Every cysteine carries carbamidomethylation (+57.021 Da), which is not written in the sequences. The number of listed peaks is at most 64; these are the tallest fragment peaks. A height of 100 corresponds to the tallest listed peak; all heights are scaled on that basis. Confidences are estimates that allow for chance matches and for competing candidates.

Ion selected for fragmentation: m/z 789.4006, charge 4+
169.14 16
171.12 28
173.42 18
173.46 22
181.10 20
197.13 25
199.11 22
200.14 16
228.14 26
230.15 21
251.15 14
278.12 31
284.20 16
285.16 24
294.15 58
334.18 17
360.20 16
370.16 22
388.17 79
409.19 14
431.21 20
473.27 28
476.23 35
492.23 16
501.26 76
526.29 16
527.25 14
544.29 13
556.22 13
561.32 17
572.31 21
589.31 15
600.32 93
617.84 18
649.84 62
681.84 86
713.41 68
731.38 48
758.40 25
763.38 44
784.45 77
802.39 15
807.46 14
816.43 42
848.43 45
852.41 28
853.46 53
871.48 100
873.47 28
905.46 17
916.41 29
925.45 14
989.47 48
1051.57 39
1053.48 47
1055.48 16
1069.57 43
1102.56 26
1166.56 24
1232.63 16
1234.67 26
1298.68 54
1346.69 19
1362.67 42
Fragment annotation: 169.14 (PV-28 internal), 171.12 (LG internal), 181.10 (PT-18 internal), 197.13 (PV internal), 199.11 (PT internal), 200.14 (NL-28 internal), 228.14 (NL internal), 230.15 (y2-64), 251.15 (HI internal), 278.12 (YN internal), 284.20 (VIA internal), 285.16 (NLG internal), 294.15 (y2), 334.18 (GIY internal), 360.20 (YPV internal), 370.16 (b3-18), 388.17 (b3), 409.19 (y3), 476.23 (PTYN internal), 501.26 (b4), 526.29 (b10-18(2+)), 556.22 (y4), 589.31 (PTYNL internal), 600.32 (b5), 649.84 (y11-64(2+)), 681.84 (y11(2+)), 713.41 (b6), 731.38 (y12-64(2+)), 763.38 (y12(2+)), 784.45 (b7), 816.43 (y14-64(2+)), 848.43 (y14(2+)), 852.41 (y7-64), 853.46 (b8-18), 871.48 (b8), 916.41 (y7), 989.47 (y8-64), 1053.48 (y8), 1102.56 (y9-64), 1166.56 (y9), 1298.68 (y11-64), 1346.69 (b12), 1362.67 (y11)
First choice: YSHIVIASPTYNLGIYPVIHNFVM(ox)DM(ox)K
Match probability: 0.50
Competing matches: YSHLVIASPTYNLGIYPVIHNFVM(ox)DM(ox)K (confidence 0.50)
I/L variants: identical fragment masses.

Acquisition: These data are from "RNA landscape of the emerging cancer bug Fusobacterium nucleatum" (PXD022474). Derived from Fusobacterium nucleatum subsp. nucleatum ATCC 23726. Cleavage enzyme: trypsin. Instrument and fragmentation method: Orbitrap Fusion, HCD.